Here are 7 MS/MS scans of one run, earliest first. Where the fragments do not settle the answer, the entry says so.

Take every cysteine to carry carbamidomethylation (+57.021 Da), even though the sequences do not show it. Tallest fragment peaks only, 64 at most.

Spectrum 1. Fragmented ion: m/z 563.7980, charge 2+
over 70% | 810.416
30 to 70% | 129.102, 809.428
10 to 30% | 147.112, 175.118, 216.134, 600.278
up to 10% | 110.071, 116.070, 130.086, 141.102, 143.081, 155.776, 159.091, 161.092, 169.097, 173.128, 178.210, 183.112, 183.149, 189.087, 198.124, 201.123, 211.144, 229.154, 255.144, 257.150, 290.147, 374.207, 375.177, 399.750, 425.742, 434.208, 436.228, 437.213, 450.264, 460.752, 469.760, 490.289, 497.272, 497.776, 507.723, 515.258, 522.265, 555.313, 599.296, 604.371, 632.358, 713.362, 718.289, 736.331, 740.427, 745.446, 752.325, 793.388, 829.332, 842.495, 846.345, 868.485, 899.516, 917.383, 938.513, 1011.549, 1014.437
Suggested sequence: TSKPIYFN(+0.98)R
Estimated confidence: almost certain, 99%
Mods: deamidation on N8
Source protein: Hypothetical lipoprotein (Fjoh_0069, A5FNV5)
Location: 149-157
Peak labels:
a2	161.092
y1	175.118
b2	189.087
y2	290.147
internal PIY	374.207
y3	437.213
y7²⁺	469.760
y4	600.278
y5	713.362
y6-NH3	793.388
y6	810.416
y7	938.513

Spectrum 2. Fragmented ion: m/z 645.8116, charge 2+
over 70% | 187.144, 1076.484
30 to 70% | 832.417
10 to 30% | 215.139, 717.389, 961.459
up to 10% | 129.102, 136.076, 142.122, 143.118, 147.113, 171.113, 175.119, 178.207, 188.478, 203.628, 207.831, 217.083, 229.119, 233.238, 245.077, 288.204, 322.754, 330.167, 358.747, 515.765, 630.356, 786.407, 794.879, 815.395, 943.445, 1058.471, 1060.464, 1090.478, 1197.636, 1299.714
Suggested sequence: TIDEN(+0.98)SNEVIR
Estimated confidence: almost certain, 99%
Mods: deamidation on N5
Source protein: Uncharacterized protein (Fjoh_3246, A5FEV3)
Location: 303-313
Peak labels:
y1	175.119
a2	187.144
b2	215.139
internal DE-CO	217.083
internal ID	229.119
internal DE	245.077
y2	288.204
b3	330.167
y5	630.356
y6	717.389
y7-NH3	815.395
y7	832.417
y8-H2O	943.445
y8	961.459
y9-H2O	1058.471
y9	1076.484

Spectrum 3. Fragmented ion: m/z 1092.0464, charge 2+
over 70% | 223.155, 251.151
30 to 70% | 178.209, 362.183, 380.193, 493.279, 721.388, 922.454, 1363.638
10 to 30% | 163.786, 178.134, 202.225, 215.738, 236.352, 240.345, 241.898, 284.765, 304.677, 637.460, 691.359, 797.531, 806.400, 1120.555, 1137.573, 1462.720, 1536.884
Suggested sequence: HIELIDVNEGASVN(+0.98)SNETIK
Estimated confidence: more likely than not, 80%
Lower-ranked matches: HIELIDVNEGASVNSN(+0.98)ETIK (less likely, 5%)
The site of the modification is ambiguous.
Source protein: Putative auto-transporter adhesin head GIN domain-containing protein (Fjoh_1016, A5FL70)
Location: 90-109
Peak labels under the best match:
a2	223.155
b2	251.151
b3-H2O	362.183
b3	380.193
b4	493.279
y6	691.359
b6	721.388
y7	806.400
b10	1120.555
y13	1363.638
y14	1462.720

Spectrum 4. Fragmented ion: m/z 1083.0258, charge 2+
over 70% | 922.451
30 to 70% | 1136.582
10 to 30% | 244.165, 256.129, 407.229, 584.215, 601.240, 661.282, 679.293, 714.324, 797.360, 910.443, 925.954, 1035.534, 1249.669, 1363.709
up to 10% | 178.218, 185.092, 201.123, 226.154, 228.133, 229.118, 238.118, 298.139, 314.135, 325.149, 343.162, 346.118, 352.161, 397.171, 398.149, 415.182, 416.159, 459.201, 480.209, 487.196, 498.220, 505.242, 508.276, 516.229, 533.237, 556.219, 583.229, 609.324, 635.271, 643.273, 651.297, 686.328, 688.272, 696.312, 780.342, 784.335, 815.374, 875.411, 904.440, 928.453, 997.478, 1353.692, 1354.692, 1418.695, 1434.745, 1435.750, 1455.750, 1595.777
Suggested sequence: EVSPGTCANITIPSETTYPK
Estimated confidence: almost certain, 99%
Mods: only the fixed ones
Source protein: Hypothetical lipoprotein (Fjoh_0263, A5FNB9)
Location: 67-86
Peak labels:
internal SP	185.092
a2	201.123
y2-H2O	226.154
internal NI	228.133
b2	229.118
internal PGT-H2O	238.118
y2	244.165
internal PGT	256.129
b3-H2O	298.139
internal PSE	314.135
internal SPGT	343.162
internal CAN	346.118
y3	407.229
internal PSET	415.182
internal PGTC	416.159
internal CANI	459.201
internal PGTCA	487.196
y4	508.276
internal PSETT	516.229
internal PGTCAN	601.240
y5	609.324
internal PSETTY	679.293
b8-H2O	784.335
y8-H2O	904.440
y8	922.451
y9	1035.534
y10	1136.582
y11	1249.669
y12	1363.709
y13	1434.745
y13 iso1	1435.750

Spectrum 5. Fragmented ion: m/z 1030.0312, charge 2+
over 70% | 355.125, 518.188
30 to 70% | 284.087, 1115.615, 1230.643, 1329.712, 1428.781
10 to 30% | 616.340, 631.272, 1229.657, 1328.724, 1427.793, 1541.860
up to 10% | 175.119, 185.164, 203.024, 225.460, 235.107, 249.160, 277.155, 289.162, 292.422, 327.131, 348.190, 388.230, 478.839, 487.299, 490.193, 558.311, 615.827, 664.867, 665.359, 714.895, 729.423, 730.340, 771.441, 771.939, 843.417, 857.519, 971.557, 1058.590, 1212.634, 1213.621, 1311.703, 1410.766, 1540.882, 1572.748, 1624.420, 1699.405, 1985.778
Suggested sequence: no peptide assigned

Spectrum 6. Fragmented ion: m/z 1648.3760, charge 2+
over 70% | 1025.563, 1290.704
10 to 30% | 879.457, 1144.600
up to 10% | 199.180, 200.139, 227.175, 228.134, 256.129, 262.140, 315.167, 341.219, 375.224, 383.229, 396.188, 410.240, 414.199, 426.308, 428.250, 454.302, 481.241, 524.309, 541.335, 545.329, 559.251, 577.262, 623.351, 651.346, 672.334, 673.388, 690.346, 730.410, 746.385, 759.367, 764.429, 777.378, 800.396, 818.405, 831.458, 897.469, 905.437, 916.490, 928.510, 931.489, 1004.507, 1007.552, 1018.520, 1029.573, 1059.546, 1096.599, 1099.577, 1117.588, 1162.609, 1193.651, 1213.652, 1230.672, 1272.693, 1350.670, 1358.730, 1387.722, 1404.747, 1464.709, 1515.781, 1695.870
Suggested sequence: LLNISPASGTYIQLQYQNPPAPPTGQGLIDK picked at isotope +1
Estimated confidence: almost certain, 99%
Mods: none
Source protein: Uncharacterized protein (Fjoh_3420, A5FEC9)
Location: 302-332
Peak labels:
a2	199.180
internal LN-CO	200.139
b2	227.175
internal LN	228.134
internal SPA	256.129
y2	262.140
internal NIS	315.167
b3	341.219
y3	375.224
internal PASGT	414.199
a4	426.308
internal LNIS	428.250
b4	454.302
internal PPTGQ	481.241
b5-NH3	524.309
b5	541.335
y5	545.329
internal PASGTY	577.262
y6	673.388
y7	730.410
y8	831.458
y9	928.510
y10-H2O	1007.552
y10	1025.563
y11	1096.599
b11-H2O	1099.577
b11	1117.588
y21-NH3²⁺	1162.609
y12	1193.651
b12-NH3	1213.652
b12	1230.672
y13-H2O	1272.693
y13	1290.704
b13	1358.730
y14-NH3	1387.722
y14	1404.747
y15-NH3	1515.781
y16	1695.870

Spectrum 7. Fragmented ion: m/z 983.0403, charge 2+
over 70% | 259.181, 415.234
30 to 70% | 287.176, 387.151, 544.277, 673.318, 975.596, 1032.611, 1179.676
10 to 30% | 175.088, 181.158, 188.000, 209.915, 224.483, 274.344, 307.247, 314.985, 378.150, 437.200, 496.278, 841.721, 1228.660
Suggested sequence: (+26.02)-IFQEEIFGPVLAVTTFK
Estimated confidence: highly likely, 90%
Mods: an acetaldehyde adduct on the N-terminus
Source protein: Aldehyde dehydrogenase (Fjoh_2967, A5FFM7)
Location: 393-409
Peak labels:
a2	259.181
b2	287.176
internal QEE	387.151
b3	415.234
y4	496.278
b4	544.277
b5	673.318
y9	975.596
y10	1032.611
y11	1179.676

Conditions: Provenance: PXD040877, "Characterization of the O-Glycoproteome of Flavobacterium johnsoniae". Taxon: Flavobacterium johnsoniae UW101. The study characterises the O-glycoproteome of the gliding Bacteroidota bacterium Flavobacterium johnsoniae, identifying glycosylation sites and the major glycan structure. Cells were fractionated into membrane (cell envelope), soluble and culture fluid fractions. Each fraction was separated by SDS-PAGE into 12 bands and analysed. Sample details: strain: UW101; extract: SDS-PAGE gel bands, trypsin digest. The protease used was trypsin. Instrument of acquisition: Orbitrap Fusion Lumos.